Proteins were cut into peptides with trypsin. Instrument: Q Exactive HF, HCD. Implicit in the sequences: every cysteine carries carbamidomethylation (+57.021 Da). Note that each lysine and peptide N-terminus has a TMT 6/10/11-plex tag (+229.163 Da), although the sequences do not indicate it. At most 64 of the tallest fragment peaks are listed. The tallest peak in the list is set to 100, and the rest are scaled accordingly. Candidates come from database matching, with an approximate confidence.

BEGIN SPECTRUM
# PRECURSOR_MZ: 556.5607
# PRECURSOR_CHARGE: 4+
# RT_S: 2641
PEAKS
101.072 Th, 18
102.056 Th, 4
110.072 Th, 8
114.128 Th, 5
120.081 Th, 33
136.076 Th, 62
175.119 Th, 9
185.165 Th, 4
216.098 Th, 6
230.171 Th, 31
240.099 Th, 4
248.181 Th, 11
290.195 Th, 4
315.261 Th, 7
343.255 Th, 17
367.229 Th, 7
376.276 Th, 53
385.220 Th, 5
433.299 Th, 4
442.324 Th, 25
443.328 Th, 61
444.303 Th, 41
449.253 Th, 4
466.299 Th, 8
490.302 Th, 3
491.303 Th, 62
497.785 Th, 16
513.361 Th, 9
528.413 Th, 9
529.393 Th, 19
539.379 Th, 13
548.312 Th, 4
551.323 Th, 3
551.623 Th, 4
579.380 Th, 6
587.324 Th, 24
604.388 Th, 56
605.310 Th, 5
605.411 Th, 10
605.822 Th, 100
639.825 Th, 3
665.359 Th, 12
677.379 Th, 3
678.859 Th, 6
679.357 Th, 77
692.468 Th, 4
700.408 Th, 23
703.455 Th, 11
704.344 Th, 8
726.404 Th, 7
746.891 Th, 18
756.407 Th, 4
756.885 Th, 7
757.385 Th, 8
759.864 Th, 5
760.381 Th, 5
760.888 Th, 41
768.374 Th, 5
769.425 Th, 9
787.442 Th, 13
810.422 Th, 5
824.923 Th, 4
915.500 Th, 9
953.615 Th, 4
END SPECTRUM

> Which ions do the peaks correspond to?
376.276 y1 +K, 491.303 y2 +D, 604.388 y3 +L, 703.455 y4 +V, 497.785 b4++, 548.312 b5++ +T, 605.822 b6++ +D, 679.357 b7++ +F, 760.888 b8++ +Y, 810.422 b9++ +V, 102.056 immonium E, 120.081 immonium F, 136.076 immonium Y, 230.171 whole tag

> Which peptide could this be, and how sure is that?
EKYDTDFYVLDK (99%)

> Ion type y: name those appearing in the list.
y1, y2, y3 and y4.